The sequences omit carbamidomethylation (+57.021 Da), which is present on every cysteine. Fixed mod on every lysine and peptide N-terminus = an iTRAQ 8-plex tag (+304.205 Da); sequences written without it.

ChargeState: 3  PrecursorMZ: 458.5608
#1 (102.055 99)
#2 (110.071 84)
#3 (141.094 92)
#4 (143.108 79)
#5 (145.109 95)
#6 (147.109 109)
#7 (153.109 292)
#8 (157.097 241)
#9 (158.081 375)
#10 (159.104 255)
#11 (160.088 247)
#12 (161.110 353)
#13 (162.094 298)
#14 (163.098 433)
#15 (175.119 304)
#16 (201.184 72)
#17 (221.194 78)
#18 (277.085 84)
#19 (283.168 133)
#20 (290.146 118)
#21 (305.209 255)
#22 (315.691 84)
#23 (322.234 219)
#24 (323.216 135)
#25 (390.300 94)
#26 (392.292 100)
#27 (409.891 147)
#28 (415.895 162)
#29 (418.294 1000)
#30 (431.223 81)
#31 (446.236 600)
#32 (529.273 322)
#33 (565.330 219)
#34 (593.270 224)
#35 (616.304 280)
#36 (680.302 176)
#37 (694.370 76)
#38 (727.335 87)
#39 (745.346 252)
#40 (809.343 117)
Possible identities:
  LM[+15.9949]ESM[+15.9949]GVDR | firm
Mods: oxidation on M2 and oxidation on M5
Molecular formula: C48[13C]7H96N15[15N]O20S2
Calculated monoisotopic mass: 1372.6633 Da
Matched intensity: 46%
Backbone bonds with an ion: 7 of 8
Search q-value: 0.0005
Observed mass: 1372.661 Da
Annotated peaks:
102.055  imm. E
175.119  y_1
290.146  y_2
390.300  a_1
418.294  b_1
446.236  y_4
529.273  y_5-CH4SO
565.330  b_2
593.270  y_5
616.304  y_6-CH4SO
680.302  y_6
694.370  b_3
745.346  y_7-CH4SO
809.343  y_7

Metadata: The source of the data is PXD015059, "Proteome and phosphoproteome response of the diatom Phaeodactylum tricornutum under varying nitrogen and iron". Biological source: Phaeodactylum tricornutum. Recorded for this sample: material: cells. The digest was prepared with trypsin. MS/MS acquired on LTQ Orbitrap Velos.